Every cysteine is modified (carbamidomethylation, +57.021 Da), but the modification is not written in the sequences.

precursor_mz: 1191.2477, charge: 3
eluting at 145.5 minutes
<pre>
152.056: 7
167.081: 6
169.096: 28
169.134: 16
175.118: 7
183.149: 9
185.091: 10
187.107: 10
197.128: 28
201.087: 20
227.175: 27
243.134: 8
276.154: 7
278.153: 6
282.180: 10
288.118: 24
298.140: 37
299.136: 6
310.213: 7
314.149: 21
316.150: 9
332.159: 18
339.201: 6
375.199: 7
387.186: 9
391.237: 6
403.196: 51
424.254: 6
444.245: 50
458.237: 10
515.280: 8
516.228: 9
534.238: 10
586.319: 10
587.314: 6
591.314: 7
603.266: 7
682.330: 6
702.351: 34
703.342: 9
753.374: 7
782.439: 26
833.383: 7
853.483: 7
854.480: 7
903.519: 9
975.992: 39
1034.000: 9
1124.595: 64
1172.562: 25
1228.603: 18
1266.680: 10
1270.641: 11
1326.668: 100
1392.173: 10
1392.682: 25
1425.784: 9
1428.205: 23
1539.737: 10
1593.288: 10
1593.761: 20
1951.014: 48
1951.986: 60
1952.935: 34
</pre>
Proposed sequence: VSEAPSFAMPVLNYDPNSLGAMAYRDLAAELMK
Chance of being right: 90%
Other possibilities: none found
PTMs: none
Elemental formula: C158H247N39O49S3
Calculated monoisotopic mass: 3570.7197 Da
Matched intensity: 46%
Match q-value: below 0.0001
Organism: Ruegeria pomeroyi
Precursor neutral mass: 3570.721 Da
Fragment assignments: b2-H2O+ 169.10 | b2+ 187.11 | y2+ 278.15 | internal SEA 288.12 | b3-H2O+ 298.14 | internal PNS 299.14 | internal PVL 310.21 | internal PSF-H2O 314.15 | b3+ 316.15 | internal PSF 332.16 | b4+ 387.19 | y3+ 391.24 | internal APSF 403.20 | internal PVLN 424.25 | y9-NH3++ 515.28 | internal PSFAM 534.24 | internal PVLNY 587.31 | y5+ 591.31 | y18++ 975.99 | y22++ 1228.60 | y24++ 1326.67 | y25++ 1392.17 | y25++ isotope 1392.68 | y14+ 1539.74 | y29++ 1593.29 | y18+ 1951.01

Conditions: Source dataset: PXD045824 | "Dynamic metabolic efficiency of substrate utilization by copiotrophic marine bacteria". Species in the dataset: Alteromonas macleodii and Ruegeria pomeroyi DSS-3. Protein extracts, tryptic digest; trap and C18 Reprosil-Gold nanoLC column, 190 min formic acid/acetonitrile gradient; Orbitrap Fusion, orbitrap MS1 at 240000 resolution, data-dependent ion-trap MS/MS, label-free. Sample details: strain: DSS-3; material: cells; medium: glucose + acetate. The digesting enzyme was trypsin. The experiment used Orbitrap Fusion as its mass spectrometer.